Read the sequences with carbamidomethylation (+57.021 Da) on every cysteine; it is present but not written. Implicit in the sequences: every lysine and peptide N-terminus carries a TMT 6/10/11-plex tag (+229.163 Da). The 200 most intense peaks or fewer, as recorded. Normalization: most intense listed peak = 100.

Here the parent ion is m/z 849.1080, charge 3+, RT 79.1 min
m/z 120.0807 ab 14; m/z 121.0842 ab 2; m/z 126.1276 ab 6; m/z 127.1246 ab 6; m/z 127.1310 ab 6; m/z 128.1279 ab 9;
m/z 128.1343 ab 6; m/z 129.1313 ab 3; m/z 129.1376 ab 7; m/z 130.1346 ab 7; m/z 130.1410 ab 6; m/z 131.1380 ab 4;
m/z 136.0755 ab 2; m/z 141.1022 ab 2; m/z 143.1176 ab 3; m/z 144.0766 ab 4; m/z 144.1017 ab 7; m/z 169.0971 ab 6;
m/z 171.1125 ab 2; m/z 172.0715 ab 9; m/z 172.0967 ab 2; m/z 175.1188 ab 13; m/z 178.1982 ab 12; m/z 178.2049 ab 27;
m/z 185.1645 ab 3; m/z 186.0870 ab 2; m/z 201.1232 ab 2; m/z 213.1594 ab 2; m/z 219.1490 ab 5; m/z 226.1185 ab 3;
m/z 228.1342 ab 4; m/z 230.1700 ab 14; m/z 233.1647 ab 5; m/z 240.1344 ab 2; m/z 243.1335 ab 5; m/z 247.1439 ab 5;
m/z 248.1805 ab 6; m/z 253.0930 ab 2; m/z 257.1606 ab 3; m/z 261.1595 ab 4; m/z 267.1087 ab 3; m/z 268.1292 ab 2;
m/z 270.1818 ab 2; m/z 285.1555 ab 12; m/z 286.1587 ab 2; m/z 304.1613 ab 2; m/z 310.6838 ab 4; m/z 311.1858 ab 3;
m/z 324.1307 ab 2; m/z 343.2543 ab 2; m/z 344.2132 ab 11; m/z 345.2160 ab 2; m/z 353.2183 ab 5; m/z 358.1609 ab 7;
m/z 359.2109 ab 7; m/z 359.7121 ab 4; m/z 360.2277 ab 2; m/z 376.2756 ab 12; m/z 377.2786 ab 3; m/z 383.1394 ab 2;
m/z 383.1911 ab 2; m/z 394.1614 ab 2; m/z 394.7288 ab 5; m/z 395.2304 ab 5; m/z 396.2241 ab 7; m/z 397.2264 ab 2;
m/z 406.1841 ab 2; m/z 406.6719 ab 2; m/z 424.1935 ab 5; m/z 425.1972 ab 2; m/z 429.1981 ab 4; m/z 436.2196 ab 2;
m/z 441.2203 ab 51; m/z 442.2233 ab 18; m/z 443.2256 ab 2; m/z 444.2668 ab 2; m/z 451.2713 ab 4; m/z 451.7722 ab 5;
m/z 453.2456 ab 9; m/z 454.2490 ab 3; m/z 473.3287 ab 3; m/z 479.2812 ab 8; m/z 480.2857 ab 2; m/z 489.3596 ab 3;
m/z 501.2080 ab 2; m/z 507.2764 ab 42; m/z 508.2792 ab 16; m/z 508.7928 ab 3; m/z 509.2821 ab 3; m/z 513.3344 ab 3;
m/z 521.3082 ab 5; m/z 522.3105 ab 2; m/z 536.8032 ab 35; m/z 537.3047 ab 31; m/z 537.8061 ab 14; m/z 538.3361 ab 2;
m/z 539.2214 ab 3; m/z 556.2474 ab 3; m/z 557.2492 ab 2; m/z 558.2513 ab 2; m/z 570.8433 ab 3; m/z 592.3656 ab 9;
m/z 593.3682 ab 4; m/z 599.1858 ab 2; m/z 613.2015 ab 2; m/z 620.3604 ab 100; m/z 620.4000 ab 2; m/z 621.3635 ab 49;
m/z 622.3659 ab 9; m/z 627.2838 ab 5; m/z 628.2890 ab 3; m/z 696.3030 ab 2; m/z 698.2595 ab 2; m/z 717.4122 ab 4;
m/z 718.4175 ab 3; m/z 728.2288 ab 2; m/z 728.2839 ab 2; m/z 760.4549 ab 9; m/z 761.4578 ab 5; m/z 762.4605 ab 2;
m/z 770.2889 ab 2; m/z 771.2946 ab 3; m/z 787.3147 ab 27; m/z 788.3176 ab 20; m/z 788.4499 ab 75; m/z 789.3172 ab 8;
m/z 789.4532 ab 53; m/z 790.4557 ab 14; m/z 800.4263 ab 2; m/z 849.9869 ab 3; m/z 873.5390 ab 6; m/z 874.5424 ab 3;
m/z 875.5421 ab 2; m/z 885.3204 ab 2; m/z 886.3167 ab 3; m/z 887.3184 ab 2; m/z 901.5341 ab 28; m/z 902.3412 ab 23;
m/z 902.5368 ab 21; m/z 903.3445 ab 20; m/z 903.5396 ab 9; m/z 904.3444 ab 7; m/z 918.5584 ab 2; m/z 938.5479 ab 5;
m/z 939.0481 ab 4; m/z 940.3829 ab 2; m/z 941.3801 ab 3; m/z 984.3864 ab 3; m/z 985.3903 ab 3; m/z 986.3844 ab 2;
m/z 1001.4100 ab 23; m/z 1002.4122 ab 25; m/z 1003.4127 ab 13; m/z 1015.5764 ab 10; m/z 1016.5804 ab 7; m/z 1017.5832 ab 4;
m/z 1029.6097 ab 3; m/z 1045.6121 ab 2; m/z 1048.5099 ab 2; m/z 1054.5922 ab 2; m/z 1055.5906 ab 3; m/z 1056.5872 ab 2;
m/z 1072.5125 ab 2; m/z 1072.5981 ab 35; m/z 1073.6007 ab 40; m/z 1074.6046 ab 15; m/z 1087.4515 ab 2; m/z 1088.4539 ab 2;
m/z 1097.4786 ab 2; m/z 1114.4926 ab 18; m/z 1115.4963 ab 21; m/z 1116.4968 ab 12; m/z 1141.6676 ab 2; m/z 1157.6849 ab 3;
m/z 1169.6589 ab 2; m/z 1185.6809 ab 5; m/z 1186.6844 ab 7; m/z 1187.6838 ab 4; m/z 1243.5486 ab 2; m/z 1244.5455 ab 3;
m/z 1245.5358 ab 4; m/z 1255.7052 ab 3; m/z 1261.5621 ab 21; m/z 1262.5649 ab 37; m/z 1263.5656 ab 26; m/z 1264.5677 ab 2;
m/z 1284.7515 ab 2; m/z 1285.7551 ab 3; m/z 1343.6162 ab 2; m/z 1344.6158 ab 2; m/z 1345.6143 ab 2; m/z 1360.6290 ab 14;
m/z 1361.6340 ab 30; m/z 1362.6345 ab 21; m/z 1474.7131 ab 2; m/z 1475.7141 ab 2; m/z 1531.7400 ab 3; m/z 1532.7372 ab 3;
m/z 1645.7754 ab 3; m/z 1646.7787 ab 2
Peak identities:
| m/z | ion |
|---|---|
| 175.1188 | y1 +R |
| 304.1613 | y2 +E |
| 441.2203 | y3 +H |
| 556.2474 | y4 +D |
| 627.2838 | y5 +A |
| 787.3147 | y6 +C |
| 394.1614 | y6^2 |
| 902.3412 | y7 +D |
| 1001.4100 | y8 +V |
| 501.2080 | y8^2 |
| 1114.4926 | y9 +L |
| 1261.5621 | y10 +F |
| 1360.6290 | y11 +V |
| 344.2132 | b1 +N |
| 507.2764 | b2 +Y |
| 620.3604 | b3 +L |
| 717.4122 | b4 +P |
| 788.4499 | b5 +A |
| 901.5341 | b6 +I |
| 1015.5764 | b7 +N |
| 1072.5981 | b8 +G |
| 1185.6809 | b9 +I |
| 1284.7515 | b10 +V |
| 424.1935 | y3-NH3 |
| 539.2214 | y4-NH3 |
| 770.2889 | y6-NH3 |
| 885.3204 | y7-NH3 |
| 984.3864 | y8-NH3 |
| 1243.5486 | y10-H2O |
| 1244.5455 | y10-NH3 |
| 1054.5922 | b8-H2O |
| 479.2812 | a2 |
| 592.3656 | a3 |
| 760.4549 | a5 |
| 873.5390 | a6 |
| 1157.6849 | a9 |
| 141.1022 | int. PA-CO |
| 143.1176 | int. GI-CO |
| 144.0766 | int. NG-CO |
| 169.0971 | int. PA |
| 171.1125 | int. GI |
| 172.0715 | int. NG |
| 185.1645 | int. IV-CO |
| 213.1594 | int. IV |
| 219.1490 | int. VF-CO |
| 228.1342 | int. IN |
| 233.1647 | int. FL-CO |
| 247.1439 | int. VF |
| 253.0930 | int. DH |
| 261.1595 | int. FL |
| 267.1087 | int. HE |
| 270.1818 | int. GIV |
| 285.1555 | int. ING |
| 324.1307 | int. ADH |
| 360.2277 | int. IVF |
| 396.2241 | int. PAIN |
| 453.2456 | int. PAING |
| 120.0807 | imm(F) |
| 136.0755 | imm(Y) |
| 230.1700 | whole tag |
| 126.1276 | reporter ion |
| 127.1246 | reporter ion |
| 127.1310 | reporter ion |
| 128.1279 | reporter ion |
| 128.1343 | reporter ion |
| 129.1313 | reporter ion |
| 129.1376 | reporter ion |
| 130.1346 | reporter ion |
| 130.1410 | reporter ion |
| 131.1380 | reporter ion |
| 121.0842 | imm(F) 13C |
| 286.1587 | int. ING 13C |
| 345.2160 | b1 13C |
| 397.2264 | int. PAIN 13C |
| 425.1972 | y3-NH3 13C |
| 442.2233 | y3 13C |
| 443.2256 | y3 13C2 |
| 454.2490 | int. PAING 13C |
| 480.2857 | a2 13C |
| 508.2792 | b2 13C |
| 509.2821 | b2 13C2 |
| 557.2492 | y4 13C |
| 593.3682 | a3 13C |
| 621.3635 | b3 13C |
| 622.3659 | b3 13C2 |
| 628.2890 | y5 13C |
| 718.4175 | b4 13C |
| 761.4578 | a5 13C |
| 762.4605 | a5 13C2 |
| 788.3176 | y6 13C |
| 789.3172 | y6 13C2 |
| 789.4532 | b5 13C |
| 790.4557 | b5 13C2 |
| 874.5424 | a6 13C |
| 875.5421 | a6 13C2 |
| 902.5368 | b6 13C |
| 903.3445 | y7 13C |
| 903.5396 | b6 13C2 |
| 904.3444 | y7 13C2 |
| 985.3903 | y8-NH3 13C |
| 1002.4122 | y8 13C |
| 1003.4127 | y8 13C2 |
| 1016.5804 | b7 13C |
| 1017.5832 | b7 13C2 |
| 1055.5906 | b8-H2O 13C |
| 1056.5872 | b8-H2O 13C2 |
| 1073.6007 | b8 13C |
| 1074.6046 | b8 13C2 |
| 1115.4963 | y9 13C |
| 1116.4968 | y9 13C2 |
| 1186.6844 | b9 13C |
| 1187.6838 | b9 13C2 |
| 1285.7551 | b10 13C |
Candidates:
1. NYLPAINGIVFLVDCADHER	0.99
Chemical formula: C111[13C]4H178N29[15N]O33S
Bond coverage: 19 of 19
Protein match: Small COPII coat GTPase SAR1B (Sar1b, Q9CQC9)
Protein positions: 88-107
Taxon: Mus musculus
Observed mass: 2544.302 Da

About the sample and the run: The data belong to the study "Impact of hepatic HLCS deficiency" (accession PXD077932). Species: Mus musculus. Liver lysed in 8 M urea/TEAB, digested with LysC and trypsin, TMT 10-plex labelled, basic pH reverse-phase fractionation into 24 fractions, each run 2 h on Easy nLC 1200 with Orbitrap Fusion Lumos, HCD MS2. Sample conditions: run type: fraction series; material: liver; genotype: Hlcs floxed; time: 24 h fasted; tmt mix: eGFP-injected control and iCre-injected Hlcs liver knockout; fraction: 11. The peptides result from digestion with trypsin. The measurements used Orbitrap Fusion Lumos as the mass spectrometer and HCD for fragmentation.